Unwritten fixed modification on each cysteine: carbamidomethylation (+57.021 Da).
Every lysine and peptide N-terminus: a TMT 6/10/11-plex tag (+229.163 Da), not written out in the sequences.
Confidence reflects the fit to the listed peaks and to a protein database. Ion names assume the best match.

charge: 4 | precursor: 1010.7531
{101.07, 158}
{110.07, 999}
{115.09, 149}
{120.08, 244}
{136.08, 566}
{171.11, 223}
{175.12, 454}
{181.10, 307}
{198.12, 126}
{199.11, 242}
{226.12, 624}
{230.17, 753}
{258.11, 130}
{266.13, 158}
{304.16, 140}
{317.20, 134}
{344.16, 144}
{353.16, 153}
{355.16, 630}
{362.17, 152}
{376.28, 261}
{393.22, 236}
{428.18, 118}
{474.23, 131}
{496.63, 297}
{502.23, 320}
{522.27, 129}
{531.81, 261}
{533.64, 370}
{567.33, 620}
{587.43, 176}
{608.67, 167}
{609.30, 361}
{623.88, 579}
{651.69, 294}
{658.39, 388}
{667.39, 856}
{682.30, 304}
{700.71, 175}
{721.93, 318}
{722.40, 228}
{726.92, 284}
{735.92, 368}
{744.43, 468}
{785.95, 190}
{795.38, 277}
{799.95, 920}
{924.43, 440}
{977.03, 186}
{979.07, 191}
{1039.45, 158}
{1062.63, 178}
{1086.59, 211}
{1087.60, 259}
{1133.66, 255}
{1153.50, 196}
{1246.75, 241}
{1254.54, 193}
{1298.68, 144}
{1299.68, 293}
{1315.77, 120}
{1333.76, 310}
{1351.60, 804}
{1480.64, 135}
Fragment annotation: Imm-Q at 101.07; Imm-H at 110.07; Imm-F at 120.08; Imm-Y at 136.08; internal PT-CO at 171.11; y1+ at 175.12; internal PT-H2O at 181.10; internal QP-CO at 198.12; internal PT at 199.11; internal QP at 226.12; cleaved tag at 230.17; internal QE at 258.11; internal HQ at 266.13; internal PTY-H2O at 344.16; internal SHQ at 353.16; internal PQE at 355.16; internal PTY at 362.17; y3+ at 393.22; internal PTND at 428.18; internal PQEF at 502.23; y4+ at 522.27; b5++ at 531.81; b10+++ at 533.64; b6++ at 567.33; b1+ at 587.43; b12+++ at 608.67; b7++ at 623.88; b13+++ at 651.69; b8-H2O++ at 658.39; b8++ at 667.39; y5+ at 682.30; b14+++ at 700.71; b9-H2O++ at 726.92; b9++ at 735.92; y6+ at 795.38; b10++ at 799.95; y7+ at 924.43; b13++ at 977.03; y8+ at 1039.45; b5+ at 1062.63; b6+ at 1133.66; y9+ at 1153.50; b7+ at 1246.75; y10+ at 1254.54; b8-H2O+ at 1315.77; b8+ at 1333.76; y11+ at 1351.60; y12+ at 1480.64
Matches:
#1 KLCMAALSHQPQEFPTYVEPTNDEICEAFR - 99%
Chemical formula: C172[13C]8H277N43[15N]2O54S3; Calculated monoisotopic mass: 4038.9684 Da; Bond coverage: 21 of 29; Taxon: Mus musculus; Measured neutral mass: 4038.983 Da

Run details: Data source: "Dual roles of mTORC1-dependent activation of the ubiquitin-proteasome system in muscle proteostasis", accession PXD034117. The sample was taken from Mus musculus. Experimental condition: material: skeletal muscle. Peptides were produced with trypsin as the protease. Acquired on Q Exactive HF.